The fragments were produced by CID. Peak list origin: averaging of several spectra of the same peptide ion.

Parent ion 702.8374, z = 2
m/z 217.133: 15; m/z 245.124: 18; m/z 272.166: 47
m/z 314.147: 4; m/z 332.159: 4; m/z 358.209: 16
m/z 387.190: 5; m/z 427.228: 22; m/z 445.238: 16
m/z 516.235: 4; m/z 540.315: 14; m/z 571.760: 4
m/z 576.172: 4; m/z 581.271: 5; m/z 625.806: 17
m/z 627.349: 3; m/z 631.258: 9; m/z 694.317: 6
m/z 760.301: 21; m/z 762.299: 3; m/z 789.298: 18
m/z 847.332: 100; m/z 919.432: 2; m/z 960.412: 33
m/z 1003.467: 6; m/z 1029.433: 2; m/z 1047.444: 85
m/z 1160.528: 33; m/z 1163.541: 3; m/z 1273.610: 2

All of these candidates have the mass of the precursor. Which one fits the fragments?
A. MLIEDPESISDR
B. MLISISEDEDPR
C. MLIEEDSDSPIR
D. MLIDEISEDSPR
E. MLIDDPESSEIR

B, i.e. MLISISEDEDPR. Ion matches (b and y): 5 for A, 13 for B, 5 for C, 6 for D and 5 for E.

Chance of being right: 99%
Identified fragments:
  272.166 y2
  387.190 y3
  516.235 y4
  631.258 y5
  760.301 y6
  847.332 y7
  960.412 y8
  1047.444 y9
  1160.528 y10
  1273.610 y11
  245.124 b2
  358.209 b3
  445.238 b4
  1029.433 y9-H2O
  571.760 y10-H2O++
  427.228 b4-H2O
  540.315 b5-H2O
  627.349 b6-H2O
  217.133 a2
  694.317 precursor-NH3++